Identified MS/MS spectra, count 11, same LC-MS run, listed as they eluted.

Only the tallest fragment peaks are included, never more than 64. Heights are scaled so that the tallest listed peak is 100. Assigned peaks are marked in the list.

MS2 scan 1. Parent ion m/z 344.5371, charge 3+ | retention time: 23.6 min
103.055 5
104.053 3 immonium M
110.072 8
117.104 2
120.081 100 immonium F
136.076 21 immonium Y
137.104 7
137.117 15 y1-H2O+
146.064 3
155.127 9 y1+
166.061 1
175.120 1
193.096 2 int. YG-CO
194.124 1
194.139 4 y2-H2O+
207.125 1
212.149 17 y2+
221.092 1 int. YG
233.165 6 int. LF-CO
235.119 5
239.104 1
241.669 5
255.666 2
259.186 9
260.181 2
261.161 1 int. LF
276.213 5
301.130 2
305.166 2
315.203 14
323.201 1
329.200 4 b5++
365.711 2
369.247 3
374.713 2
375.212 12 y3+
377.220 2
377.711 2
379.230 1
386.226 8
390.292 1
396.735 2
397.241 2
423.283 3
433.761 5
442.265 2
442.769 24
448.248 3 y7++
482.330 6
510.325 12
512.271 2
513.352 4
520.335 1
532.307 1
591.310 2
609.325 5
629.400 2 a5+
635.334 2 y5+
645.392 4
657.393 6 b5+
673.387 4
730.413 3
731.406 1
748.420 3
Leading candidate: K[+8.0142]LFM[+15.9949]IYGK[+8.0142]
Match probability: 0.95
Mods: a heavy SILAC label on K1, oxidation on M4 and a heavy SILAC label on K8
Precursor mass error: +3.7 ppm
Intensity explained: 53%
Residues the ladder does not order: L2-F3, M4-I5

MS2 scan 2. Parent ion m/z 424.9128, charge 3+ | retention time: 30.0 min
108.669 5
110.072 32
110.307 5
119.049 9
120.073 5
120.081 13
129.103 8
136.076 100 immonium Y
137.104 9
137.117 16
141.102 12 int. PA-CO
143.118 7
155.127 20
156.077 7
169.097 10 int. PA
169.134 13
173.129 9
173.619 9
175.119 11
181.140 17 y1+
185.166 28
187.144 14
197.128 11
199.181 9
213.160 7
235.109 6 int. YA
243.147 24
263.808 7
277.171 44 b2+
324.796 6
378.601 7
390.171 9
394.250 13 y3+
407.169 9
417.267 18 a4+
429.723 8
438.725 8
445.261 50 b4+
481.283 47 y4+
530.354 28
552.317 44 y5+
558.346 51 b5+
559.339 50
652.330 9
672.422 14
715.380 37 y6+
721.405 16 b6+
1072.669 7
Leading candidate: R[+6.0201]NPALYASNVR[+6.0201]
Match probability: 0.99
Mods: a heavy SILAC label on R1 and a heavy SILAC label on R11
Precursor mass error: +2.2 ppm
Intensity explained: 52%
Residues the ladder does not order: R1-N2, P3-A4, N9-V10

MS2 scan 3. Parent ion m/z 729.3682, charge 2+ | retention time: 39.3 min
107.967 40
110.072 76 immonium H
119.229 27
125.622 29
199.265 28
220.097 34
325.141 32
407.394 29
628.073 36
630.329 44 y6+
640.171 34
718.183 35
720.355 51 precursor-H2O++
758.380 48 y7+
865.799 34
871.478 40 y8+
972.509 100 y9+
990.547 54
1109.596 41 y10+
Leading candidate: GQYHTLQAGFSSR[+6.0201]
Match probability: 0.90
Mods: a heavy SILAC label on R13
Precursor mass error: +4.4 ppm
Intensity explained: 49%
Residues the ladder does not order: G1-Y3, A8-R13

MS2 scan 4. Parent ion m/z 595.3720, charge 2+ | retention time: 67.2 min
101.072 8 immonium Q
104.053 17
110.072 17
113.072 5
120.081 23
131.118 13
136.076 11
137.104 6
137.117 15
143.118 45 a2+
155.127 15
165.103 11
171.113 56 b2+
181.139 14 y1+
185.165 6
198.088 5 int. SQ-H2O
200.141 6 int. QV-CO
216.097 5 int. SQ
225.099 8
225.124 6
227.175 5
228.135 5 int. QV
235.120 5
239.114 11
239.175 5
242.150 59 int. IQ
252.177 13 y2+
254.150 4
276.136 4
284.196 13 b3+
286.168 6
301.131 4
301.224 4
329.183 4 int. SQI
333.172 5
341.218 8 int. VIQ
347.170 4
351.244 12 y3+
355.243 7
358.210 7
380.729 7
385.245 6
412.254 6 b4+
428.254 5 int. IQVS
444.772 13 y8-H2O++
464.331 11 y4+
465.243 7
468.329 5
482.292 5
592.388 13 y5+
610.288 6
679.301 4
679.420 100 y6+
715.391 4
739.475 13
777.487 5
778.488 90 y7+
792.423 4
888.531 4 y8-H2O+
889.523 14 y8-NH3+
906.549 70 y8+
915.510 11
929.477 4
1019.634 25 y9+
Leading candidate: AVIQVSQIVAR[+6.0201]
Match probability: 0.99
Mods: a heavy SILAC label on R11
Precursor mass error: +0.7 ppm
Intensity explained: 66%
Residues the ladder does not order: A1-V2

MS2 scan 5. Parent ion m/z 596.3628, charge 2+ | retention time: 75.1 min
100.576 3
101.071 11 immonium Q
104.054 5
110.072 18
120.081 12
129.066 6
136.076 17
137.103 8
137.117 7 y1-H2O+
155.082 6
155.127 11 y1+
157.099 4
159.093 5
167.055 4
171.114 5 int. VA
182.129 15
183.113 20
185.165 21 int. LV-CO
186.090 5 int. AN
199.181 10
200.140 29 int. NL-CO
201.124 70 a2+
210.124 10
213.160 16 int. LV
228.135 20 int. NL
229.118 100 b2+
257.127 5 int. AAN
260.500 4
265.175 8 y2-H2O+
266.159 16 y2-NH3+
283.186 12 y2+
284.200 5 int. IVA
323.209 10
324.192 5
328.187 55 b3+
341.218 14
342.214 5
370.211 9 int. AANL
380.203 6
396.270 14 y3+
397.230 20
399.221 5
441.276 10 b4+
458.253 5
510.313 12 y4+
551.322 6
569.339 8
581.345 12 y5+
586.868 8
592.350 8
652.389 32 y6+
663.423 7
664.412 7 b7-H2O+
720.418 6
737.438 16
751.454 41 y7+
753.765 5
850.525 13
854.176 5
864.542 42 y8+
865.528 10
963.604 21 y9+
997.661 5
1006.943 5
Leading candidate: DLVIVAANLQK[+8.0142]
Match probability: 0.99
Mods: a heavy SILAC label on K11
Precursor mass error: -0.3 ppm
Intensity explained: 65%
Residues the ladder does not order: D1-L2

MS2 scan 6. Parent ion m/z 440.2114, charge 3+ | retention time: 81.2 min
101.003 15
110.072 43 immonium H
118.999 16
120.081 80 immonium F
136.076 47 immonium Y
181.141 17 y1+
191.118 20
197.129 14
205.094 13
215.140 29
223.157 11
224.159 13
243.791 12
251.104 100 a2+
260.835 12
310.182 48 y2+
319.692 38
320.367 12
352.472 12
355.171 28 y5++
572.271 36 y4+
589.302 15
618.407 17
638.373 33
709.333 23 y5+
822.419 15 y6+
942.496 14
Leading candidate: DYAFIHFDER[+6.0201]
Match probability: 0.99
Mods: a heavy SILAC label on R10
Precursor mass error: +2.9 ppm
Intensity explained: 59%
Residues the ladder does not order: D1-F4, F7-D8

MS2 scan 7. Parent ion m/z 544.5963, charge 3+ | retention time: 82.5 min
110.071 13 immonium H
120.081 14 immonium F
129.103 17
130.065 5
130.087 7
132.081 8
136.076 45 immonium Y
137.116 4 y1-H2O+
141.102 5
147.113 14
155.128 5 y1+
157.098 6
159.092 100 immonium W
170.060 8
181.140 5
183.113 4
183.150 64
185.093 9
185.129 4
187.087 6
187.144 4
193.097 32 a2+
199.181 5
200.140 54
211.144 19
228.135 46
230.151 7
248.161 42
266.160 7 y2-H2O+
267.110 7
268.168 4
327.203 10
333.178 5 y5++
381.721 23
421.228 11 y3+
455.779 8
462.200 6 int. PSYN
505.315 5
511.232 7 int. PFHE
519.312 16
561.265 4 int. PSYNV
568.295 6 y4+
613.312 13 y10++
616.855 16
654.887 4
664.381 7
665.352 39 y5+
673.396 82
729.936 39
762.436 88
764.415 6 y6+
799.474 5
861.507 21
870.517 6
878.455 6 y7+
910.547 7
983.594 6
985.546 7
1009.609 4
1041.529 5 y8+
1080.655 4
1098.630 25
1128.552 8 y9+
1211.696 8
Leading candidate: GYWPSYNVPFHEK[+8.0142]
Match probability: 0.99
Mods: a heavy SILAC label on K13
Precursor mass error: +0.7 ppm
Intensity explained: 31%
Residues the ladder does not order: G1-W3, H11-E12

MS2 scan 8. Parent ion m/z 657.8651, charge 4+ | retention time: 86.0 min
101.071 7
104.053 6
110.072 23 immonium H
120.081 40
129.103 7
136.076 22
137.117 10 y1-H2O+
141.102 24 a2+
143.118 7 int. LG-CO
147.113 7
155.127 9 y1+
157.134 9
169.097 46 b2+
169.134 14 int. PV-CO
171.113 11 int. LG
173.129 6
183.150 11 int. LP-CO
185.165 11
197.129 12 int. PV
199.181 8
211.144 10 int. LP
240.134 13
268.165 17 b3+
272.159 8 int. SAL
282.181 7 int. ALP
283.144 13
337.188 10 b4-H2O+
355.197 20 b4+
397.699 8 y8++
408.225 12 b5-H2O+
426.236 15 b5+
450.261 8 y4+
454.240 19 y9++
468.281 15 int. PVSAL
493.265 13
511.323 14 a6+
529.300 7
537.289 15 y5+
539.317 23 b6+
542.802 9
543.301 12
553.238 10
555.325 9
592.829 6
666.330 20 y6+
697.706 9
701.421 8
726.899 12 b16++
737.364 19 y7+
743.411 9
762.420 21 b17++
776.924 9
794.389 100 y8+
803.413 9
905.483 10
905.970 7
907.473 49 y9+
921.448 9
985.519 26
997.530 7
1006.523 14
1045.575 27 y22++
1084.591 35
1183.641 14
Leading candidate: APVSALPLAPNHLGGGAVVLGAESHASK[+8.0142]
Match probability: 0.99
Mods: a heavy SILAC label on K28
Precursor mass error: +1.4 ppm
Intensity explained: 62%
Residues the ladder does not order: A1-P2, P7-G16, H25-S27

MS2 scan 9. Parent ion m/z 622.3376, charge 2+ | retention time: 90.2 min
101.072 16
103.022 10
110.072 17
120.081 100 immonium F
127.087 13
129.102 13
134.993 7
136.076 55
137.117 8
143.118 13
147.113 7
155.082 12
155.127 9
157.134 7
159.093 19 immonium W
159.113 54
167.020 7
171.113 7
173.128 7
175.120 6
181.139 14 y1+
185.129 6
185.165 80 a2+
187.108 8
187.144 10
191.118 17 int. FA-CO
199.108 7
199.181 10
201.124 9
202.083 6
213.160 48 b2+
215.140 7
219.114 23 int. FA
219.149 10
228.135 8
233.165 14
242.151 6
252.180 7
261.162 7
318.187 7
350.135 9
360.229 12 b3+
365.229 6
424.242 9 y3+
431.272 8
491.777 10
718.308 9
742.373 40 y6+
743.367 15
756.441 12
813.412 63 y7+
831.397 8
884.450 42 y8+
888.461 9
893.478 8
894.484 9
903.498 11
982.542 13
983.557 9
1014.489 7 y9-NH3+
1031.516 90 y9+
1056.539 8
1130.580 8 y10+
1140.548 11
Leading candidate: IVFAAGNFWGR[+6.0201]
Match probability: 0.99
Mods: a heavy SILAC label on R11
Precursor mass error: +0.1 ppm
Intensity explained: 51%
Residues the ladder does not order: G6-F8, W9-G10

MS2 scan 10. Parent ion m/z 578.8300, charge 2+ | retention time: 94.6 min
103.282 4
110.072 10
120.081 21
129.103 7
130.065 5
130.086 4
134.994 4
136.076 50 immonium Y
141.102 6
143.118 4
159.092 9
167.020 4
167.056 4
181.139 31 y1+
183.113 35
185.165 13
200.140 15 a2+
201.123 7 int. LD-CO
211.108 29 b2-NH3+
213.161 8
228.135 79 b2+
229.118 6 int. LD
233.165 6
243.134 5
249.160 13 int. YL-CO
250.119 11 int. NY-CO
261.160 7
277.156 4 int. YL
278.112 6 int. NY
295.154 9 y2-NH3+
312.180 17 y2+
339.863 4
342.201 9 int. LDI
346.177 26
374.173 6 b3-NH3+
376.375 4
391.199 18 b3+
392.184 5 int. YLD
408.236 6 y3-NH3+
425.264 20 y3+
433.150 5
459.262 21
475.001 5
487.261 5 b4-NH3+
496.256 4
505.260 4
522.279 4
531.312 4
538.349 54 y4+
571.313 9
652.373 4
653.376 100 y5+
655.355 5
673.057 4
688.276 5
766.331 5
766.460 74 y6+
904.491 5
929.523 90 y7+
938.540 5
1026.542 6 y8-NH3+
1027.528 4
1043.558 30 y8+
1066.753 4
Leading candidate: LNYLDILMR[+6.0201]
Match probability: 0.99
Mods: a heavy SILAC label on R9
Precursor mass error: +3.2 ppm
Intensity explained: 71%
Residues the ladder does not order: none

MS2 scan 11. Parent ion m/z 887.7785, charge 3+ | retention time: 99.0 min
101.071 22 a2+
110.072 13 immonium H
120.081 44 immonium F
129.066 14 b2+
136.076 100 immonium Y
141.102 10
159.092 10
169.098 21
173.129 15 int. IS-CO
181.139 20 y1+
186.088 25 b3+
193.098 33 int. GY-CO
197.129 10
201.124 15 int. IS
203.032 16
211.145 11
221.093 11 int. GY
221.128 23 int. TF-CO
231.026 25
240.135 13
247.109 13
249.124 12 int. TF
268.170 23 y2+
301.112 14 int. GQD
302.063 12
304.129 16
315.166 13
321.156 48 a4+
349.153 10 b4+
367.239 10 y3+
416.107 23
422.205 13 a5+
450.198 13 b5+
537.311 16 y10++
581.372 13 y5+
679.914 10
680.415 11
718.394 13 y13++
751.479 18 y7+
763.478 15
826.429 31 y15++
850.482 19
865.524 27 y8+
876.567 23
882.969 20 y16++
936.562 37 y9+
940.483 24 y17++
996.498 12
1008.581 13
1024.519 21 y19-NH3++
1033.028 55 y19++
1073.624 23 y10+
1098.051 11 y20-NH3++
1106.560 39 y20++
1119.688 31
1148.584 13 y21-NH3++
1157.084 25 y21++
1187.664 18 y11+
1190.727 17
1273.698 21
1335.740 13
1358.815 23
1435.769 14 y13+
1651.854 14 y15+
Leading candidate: GAGYTFGQDISETFNHANGLTLVSR[+6.0201]
Match probability: 0.90
Mods: a heavy SILAC label on R25
Precursor mass error: +7.9 ppm
Intensity explained: 70%
Residues the ladder does not order: G1-A2, G7-Q8, S11-E12, T13-F14, G19-L20, T21-L22

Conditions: Sample: Homo sapiens. Quantitative proteomic characterization of stomach (gastric) cancer cell lines using a SILAC-labelled reference proteome as an internal standard. Several gastric cancer cell lines (SNU-1, SNU-5, SNU-16, MKN-45, MKN-74) were analysed with replicates and peptide fractionation. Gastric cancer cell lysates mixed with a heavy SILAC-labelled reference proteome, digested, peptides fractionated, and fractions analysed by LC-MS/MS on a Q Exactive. Sample details: strain: SNU-1; material: cells; health: stomach cancer; fraction: fraction 7. The proteins underwent trypsin digestion. Fragmentation by HCD; spectra measured on Q Exactive.